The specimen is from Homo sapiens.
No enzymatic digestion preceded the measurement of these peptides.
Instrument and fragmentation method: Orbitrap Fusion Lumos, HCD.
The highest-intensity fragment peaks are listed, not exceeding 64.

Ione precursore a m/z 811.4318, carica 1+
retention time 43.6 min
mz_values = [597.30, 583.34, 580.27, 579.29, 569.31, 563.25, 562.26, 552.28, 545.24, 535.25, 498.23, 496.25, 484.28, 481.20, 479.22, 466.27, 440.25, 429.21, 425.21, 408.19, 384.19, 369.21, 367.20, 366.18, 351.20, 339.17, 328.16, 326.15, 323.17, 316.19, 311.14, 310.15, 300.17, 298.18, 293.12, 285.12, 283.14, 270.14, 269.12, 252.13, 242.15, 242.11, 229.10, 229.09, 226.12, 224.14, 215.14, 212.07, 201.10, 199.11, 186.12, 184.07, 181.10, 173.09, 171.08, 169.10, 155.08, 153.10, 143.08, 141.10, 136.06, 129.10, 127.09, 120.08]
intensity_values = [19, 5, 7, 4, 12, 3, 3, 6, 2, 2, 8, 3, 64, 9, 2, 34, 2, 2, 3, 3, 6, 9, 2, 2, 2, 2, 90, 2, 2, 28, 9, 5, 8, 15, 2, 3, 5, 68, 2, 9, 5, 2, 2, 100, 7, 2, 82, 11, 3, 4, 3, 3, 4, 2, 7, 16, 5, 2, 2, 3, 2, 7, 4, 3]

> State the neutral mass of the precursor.
Taking the proton mass 1.00728 off the m/z and then multiplying by 1 gives 810.425 Da.

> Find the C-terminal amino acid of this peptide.
Valine [V].

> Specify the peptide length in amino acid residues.
8 residues long.

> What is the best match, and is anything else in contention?
NNVPATPV
Confidence: 0.99

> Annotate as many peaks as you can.
internal-PA-CO at 141.10, internal-AT-H2O at 155.08, internal-PA at 169.10, internal-AT at 173.09, internal-TP-H2O at 181.10, internal-TP at 199.11, a2 at 201.10, y2 at 215.14, b2 at 229.09, internal-PAT-H2O at 252.13, internal-PAT at 270.14, y3-H2O at 298.18, a3 at 300.17, y3 at 316.19, b3 at 328.16, internal-PATP at 367.20, y4-H2O at 369.21, b4-NH3 at 408.19, b4 at 425.21, y5-H2O at 466.27, b5-NH3 at 479.22, y5 at 484.28, b5 at 496.25, a6 at 569.31, b6-H2O at 579.29, b6-NH3 at 580.27, y6 at 583.34, b6 at 597.30

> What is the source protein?
Carbamoyl-phosphate synthase [ammonia], mitochondrial (CPS1, P31327), residues 1401 to 1408.

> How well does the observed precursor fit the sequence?
Error +1.2 ppm vs. calculated m/z 811.4308.

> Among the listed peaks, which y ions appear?
y2, y3, y5 and y6.